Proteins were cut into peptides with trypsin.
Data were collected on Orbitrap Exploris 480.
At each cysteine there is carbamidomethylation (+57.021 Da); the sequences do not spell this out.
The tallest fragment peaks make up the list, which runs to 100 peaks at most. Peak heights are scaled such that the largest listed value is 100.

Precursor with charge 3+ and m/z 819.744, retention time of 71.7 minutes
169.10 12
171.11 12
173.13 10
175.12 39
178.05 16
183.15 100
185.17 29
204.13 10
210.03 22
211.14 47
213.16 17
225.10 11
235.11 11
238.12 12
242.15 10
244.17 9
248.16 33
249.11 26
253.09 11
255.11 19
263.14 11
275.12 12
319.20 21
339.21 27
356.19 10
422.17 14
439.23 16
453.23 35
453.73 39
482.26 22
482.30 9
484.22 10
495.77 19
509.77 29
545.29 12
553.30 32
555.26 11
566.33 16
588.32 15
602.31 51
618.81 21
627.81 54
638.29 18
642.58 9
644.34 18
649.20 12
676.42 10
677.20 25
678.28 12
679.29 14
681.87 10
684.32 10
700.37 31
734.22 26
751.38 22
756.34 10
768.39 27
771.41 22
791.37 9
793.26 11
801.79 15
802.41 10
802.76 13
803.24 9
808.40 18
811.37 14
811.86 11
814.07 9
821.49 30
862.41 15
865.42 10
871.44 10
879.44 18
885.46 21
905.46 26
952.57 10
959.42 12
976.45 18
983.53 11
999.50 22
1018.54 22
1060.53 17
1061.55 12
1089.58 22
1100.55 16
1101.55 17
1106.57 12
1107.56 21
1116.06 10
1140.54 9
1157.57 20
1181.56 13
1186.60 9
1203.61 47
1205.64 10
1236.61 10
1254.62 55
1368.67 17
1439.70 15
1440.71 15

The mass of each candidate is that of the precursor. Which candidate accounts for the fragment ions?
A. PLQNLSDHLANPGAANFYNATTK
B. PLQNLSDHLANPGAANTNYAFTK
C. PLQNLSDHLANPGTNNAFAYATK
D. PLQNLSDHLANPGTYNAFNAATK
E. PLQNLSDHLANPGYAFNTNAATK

The answer is C, PLQNLSDHLANPGTNNAFAYATK.

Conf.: 0.99
Peak assignments: 248.16 y2+, 319.20 y3+, 482.26 y4+, 553.30 y5+, 700.37 y6+, 771.41 y7+, 885.46 y8+, 999.50 y9+, 1100.55 y10+, 1157.57 y11+, 1254.62 y12+, 627.81 y12++, 1368.67 y13+, 1439.70 y14+, 211.14 b2+, 339.21 b3+, 566.33 b5+, 768.39 b7+, 905.46 b8+, 453.23 b8++, 1018.54 b9+, 509.77 b9++, 1089.58 b10+, 545.29 b10++, 1203.61 b11+, 602.31 b11++, 879.44 b17++, 1140.54 y11-NH3+, 1236.61 y12-H2O+, 618.81 y12-H2O++, 751.38 b7-NH3+, 1186.60 b11-NH3+, 1440.71 b14-H2O+, 183.15 a2+, 814.07 precursor-NH3+++, 225.10 int. DH-CO, 235.11 int. AY, 242.15 int. LQ, 253.09 int. DH, 356.19 int. LQN, 484.22 int. PGTNN, 555.26 int. PGTNNA, 453.73 b8++ 13C, 1101.55 y10+ 13C